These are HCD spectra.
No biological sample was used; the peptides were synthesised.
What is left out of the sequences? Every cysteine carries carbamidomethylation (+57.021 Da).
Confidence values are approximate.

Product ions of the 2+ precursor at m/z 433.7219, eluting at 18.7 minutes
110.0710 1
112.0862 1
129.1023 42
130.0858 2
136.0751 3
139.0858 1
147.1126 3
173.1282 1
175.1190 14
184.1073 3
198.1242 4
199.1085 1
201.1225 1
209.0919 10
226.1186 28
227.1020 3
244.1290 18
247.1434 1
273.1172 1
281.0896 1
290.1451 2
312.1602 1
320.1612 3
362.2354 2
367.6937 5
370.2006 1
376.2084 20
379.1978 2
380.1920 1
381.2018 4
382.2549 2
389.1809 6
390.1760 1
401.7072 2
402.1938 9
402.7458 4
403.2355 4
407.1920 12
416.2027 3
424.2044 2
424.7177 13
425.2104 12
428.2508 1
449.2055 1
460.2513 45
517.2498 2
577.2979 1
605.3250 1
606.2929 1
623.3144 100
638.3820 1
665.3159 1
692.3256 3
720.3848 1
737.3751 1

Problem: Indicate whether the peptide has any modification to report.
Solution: No reportable modification.

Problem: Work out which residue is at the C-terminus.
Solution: Arginine (R)

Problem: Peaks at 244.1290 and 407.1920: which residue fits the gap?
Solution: The distance between the peaks is 163.0630, which fits the residue mass of tyrosine (Y), 163.0633.

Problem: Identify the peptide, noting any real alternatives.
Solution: DKYGLDR
P(correct): 0.99

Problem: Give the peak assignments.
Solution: 623.3144 = y5, 460.2513 = y4, 226.1186 = b2-H2O, 376.2084 = y6^2, 244.1290 = b2, 175.1190 = y1, 424.7177 = prec-H2O^2, 425.2104 = prec-NH3^2, 407.1920 = b3, 389.1809 = b3-H2O, 367.6937 = y6-NH3^2, 136.0751 = imm. Y, 227.1020 = b2-NH3, 692.3256 = b6, 290.1451 = y2, 379.1978 = a3, 577.2979 = b5, 273.1172 = y2-NH3, 449.2055 = int(YGLD), 606.2929 = y5-NH3, 312.1602 = y5^2, 112.0862 = imm. R-NH3

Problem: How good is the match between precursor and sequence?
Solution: The error is -0.2 ppm, given a calculated m/z of 433.7220.

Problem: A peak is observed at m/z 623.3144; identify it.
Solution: The annotation at m/z 623.3144 is y5, which stands for the last 5 residues (YGLDR), charge 1+.